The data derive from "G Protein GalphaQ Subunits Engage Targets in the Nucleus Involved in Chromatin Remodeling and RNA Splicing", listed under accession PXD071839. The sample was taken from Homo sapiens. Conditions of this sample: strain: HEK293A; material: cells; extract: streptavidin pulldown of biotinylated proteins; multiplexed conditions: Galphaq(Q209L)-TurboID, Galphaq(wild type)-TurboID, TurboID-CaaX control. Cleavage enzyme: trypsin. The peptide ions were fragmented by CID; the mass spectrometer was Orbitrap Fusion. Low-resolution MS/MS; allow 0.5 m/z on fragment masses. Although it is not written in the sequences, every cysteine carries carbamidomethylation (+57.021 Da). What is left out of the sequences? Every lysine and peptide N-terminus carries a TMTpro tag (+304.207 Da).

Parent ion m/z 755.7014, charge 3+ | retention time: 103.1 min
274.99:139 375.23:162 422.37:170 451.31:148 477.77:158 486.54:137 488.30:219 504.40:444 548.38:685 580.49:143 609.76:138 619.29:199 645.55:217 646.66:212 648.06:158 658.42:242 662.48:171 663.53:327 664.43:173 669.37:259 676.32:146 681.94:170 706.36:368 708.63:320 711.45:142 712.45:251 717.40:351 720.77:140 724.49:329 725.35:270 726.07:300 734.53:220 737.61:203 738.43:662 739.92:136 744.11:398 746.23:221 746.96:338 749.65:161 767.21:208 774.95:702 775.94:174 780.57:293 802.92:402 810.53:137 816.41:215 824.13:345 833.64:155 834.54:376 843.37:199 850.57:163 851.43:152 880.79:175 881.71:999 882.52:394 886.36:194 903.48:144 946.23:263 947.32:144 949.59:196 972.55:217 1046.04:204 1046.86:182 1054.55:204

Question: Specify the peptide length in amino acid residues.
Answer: 16 residues in total.

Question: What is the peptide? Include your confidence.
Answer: {"NLLEENFEEHSMSPER": "very high"}

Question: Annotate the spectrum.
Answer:
422.37,y7(2+)
488.30,y4
504.40,a2
619.29,y5
645.55,b3
681.94,y11(2+)
706.36,y6
746.23,y12(2+)
780.57,b10(2+)
824.13,b11(2+)
843.37,y7
903.48,b5
972.55,y8 or b14-18(2+)
1046.04,b15(2+)

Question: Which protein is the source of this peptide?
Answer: Breast cancer type 1 susceptibility protein (BRCA1, P38398), residues 997 to 1012.

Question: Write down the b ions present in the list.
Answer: b3, b5, b10, b11 and b15.

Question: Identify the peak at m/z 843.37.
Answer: That's y7 at m/z 843.37, in other words the last 7 residues (HSMSPER), charge 1+.